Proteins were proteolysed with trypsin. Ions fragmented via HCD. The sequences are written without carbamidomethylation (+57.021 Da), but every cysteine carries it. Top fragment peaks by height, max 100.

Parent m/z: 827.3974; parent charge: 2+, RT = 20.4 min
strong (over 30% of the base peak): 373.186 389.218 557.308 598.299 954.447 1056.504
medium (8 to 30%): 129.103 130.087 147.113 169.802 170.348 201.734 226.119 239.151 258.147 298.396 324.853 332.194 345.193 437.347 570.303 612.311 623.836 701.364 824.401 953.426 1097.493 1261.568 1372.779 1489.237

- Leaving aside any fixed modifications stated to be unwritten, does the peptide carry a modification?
  Negative.

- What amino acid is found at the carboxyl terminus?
  Lysine (K)

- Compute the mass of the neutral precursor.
  Subtract 1.00728 from the m/z and multiply the result by 2: 1652.780 Da.

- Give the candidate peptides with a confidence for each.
  1. RSEPQPEEGSPAGGQK (confidence 0.99)

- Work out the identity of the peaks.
  - 129.103: y1-H2O
- 130.087: y1-NH3
- 147.113: y1
- 226.119: internal PQ
- 258.147: y2-NH3
- 332.194: y3
- 345.193: a3
- 373.186: b3
- 389.218: y4
- 557.308: y6
- 570.303: a5
- 598.299: b5
- 701.364: y8
- 824.401: b7
- 1056.504: y11
- 1097.493: b10

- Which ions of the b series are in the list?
  b3, b5, b7 and b10.

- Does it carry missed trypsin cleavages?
  Total missed: 1 (after R1).